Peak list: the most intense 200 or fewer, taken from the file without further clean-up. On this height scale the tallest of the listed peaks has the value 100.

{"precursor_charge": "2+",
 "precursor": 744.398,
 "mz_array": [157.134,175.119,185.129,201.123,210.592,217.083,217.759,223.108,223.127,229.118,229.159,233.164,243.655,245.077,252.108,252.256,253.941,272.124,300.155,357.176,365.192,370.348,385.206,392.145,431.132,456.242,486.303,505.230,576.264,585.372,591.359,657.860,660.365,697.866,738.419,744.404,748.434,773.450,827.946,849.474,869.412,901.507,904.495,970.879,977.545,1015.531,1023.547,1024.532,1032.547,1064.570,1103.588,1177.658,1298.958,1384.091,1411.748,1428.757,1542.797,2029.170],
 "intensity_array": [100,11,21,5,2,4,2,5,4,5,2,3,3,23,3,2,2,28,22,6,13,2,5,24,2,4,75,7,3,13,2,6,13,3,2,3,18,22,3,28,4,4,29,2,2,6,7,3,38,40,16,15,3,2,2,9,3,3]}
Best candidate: VGDLAQMLSGEVLR
P(correct): 99%
Modified residues: none; Intensity explained: 29%; Backbone bonds with an ion: 7 of 13; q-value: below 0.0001; Source protein: Biotin carboxyl carrier protein of putative acetyl-CoA/ propionyl-CoA carboxylase (accA, A0A060HPY2); Position in protein: 5-18; Taxon: Nitrososphaera viennensis; Neutral mass: 1486.781 Da; Order not fixed by the main ion series: V1-D3, S9-L13
Matched peaks: 1032.547 (y9+); 904.495 (y8+); 272.124 (b3+); 773.450 (y7+); 300.155 (DLA internal); 1103.588 (y10+); 660.365 (y6+); 175.119 (y1+); 1015.531 (y9-NH3+); 357.176 (GDLA internal); 385.206 (b4+); 456.242 (b5+)

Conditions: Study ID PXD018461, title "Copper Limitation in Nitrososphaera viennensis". Species of origin: Nitrososphaera viennensis EN76. Sample details: strain: EN76; material: cells; treatment: copper limitation (TETA chelator); time: 13 days; extract: TRIzol protein extract. The proteins were cleaved with trypsin. Measurements were performed with Q Exactive Plus as the instrument. Charge deconvolution was applied to those fragments whose charge was readable.